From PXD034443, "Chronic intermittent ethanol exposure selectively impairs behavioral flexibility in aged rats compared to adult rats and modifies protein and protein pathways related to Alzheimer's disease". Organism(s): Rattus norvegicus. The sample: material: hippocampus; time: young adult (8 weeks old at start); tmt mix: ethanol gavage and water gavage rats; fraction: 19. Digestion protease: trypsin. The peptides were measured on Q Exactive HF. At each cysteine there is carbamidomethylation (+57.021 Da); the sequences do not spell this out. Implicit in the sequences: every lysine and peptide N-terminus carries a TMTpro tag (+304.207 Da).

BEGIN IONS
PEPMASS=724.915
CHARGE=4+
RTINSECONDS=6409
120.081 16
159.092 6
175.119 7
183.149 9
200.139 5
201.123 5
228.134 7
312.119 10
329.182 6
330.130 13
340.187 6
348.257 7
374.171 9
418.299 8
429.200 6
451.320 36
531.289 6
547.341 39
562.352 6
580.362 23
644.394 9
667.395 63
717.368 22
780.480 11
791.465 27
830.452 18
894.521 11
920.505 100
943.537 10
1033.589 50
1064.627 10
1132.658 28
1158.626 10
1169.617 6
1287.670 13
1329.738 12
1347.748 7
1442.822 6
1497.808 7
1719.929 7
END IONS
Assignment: IEPFEIVQSLQMLGLNISEK, 99%
PTMs: only the fixed ones
Chemical formula: C119[13C]14H220N26[15N]4O38S
Monoisotopic mass: 2895.6277 Da
Explained intensity: 76%
Bonds covered: 15 of 19
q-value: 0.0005
Protein: Mitochondrial adenyl nucleotide antiporter SLC25A24 (Slc25a24, B1WC67)
Taxon: Rattus norvegicus
Residues the ladder does not order: Q8-S9, L10-M12, G14-L15
Interpreted peaks: 920.505: b5 | 667.395: y3 | 1033.589: b6 | 547.341: b2 | 451.320: y1 | 1132.658: b7 | 791.465: b4 | 580.362: y2 | 120.081: imm(F) | 1329.738: b9-18 | 894.521: y5 | 780.480: y4 | 1064.627: y7 | 644.394: b3 | 374.171: internal EPF | 418.299: b1 | 1719.929: b12 | 228.134: internal VQ | 1347.748: b9 | 329.182: internal QSL | 562.352: y2-18 | 1442.822: b10-18 | 201.123: internal SL | 200.139: internal VQ-28